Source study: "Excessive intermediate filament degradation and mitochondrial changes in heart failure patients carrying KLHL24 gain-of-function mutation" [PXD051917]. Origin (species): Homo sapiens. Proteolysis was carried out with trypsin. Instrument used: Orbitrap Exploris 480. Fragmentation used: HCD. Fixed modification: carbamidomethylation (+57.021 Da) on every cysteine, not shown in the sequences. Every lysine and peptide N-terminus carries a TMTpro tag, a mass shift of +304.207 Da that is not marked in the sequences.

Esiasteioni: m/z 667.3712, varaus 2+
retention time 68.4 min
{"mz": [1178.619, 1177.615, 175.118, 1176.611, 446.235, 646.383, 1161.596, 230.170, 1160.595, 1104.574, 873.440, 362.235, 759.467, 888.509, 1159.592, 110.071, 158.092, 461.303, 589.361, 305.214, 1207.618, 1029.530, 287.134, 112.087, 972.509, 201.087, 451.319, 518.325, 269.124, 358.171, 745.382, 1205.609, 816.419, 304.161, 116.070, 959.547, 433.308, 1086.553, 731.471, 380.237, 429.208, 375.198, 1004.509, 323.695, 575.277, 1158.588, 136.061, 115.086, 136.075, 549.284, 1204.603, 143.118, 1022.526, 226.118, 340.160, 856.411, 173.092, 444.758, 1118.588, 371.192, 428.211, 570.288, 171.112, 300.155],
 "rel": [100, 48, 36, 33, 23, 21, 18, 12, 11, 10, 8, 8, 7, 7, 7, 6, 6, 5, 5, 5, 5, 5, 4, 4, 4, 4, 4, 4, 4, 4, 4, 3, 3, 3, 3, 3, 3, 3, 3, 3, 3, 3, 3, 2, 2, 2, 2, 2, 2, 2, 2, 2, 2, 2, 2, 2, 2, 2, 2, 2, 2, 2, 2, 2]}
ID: GVGAGLEAAER (0.99)
PTMs: only the fixed ones | Calculated mass: 1332.7322 Da | Precursor error: -3.3 ppm | Backbone bonds with an ion: 10 of 10 | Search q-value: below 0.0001 | Precursor neutral mass: 1332.728 Da | Stretches of unproven order: none
Ion assignments: [(175.118, "y1"), (446.235, "y4"), (646.383, "b5"), (873.440, "y9"), (362.235, "b1"), (759.467, "b6"), (888.509, "b7"), (158.092, "y1-NH3"), (461.303, "b2"), (589.361, "b4"), (305.214, "intact tag"), (287.134, "y2-NH3"), (112.087, "imm. R-NH3"), (972.509, "y10"), (518.325, "b3"), (358.171, "y3-NH3"), (745.382, "y7"), (816.419, "y8"), (304.161, "y2"), (959.547, "b8"), (433.308, "a2"), (731.471, "a6"), (429.208, "y4-NH3"), (375.198, "y3"), (575.277, "y5"), (856.411, "y9-NH3"), (371.192, "internal AGLE"), (300.155, "internal GLE")]